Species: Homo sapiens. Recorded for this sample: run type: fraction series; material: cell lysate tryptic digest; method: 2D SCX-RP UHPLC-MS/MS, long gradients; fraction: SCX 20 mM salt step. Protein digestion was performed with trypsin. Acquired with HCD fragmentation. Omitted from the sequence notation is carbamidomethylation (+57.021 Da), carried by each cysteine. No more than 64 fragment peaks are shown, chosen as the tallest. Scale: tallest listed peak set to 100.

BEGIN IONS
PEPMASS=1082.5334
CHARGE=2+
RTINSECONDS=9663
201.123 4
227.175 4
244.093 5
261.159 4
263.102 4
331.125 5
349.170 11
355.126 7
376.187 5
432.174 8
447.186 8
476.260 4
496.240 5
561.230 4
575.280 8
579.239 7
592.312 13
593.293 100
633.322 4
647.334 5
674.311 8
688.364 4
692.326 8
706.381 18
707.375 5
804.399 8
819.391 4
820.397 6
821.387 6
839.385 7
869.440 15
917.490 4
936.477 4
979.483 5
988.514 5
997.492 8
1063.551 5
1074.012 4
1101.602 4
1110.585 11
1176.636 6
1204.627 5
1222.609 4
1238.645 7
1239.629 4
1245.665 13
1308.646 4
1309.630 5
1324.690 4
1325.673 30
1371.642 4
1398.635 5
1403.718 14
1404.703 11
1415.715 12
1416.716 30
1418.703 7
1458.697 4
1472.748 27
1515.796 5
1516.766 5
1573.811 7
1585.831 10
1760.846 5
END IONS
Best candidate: TSQDFLFSQLQYLPFSN[Deamidated]K (99%)
Modifications: deamidation on N17 | Elemental formula: C101H146N22O31 | Monoisotopic mass: 2163.0524 Da | Bond coverage: 12 of 17 | Source protein: Nuclear pore complex protein Nup205 (NUP205, Q92621) | Residues: 1086-1103 | Precursor neutral mass: 2163.052 Da
Peak assignments:
mz,ion
349.170,y3+ +SN[Deamidated]K
496.240,y4+ +F
593.293,y5+ +P
706.381,y6+ +L
869.440,y7+ +Y
997.492,y8+ +Q
1110.585,y9+ +L
1238.645,y10+ +Q
1325.673,y11+ +S
1472.748,y12+ +F
1585.831,y13+ +L
432.174,b4+
579.239,b5+ +F
692.326,b6+ +L
839.385,b7+ +F
1458.697,b12+
575.280,y5-H2O+
688.364,y6-H2O+
979.483,y8-H2O+
1308.646,y11-NH3+
561.230,b5-H2O+
674.311,b6-H2O+
821.387,b7-H2O+
1074.012,parent-NH3++
244.093,int(QD)
261.159,int(FL)
263.102,int(DF)
331.125,int(SQD)
376.187,int(DFL)
447.186,int(PFSN[Deamidated])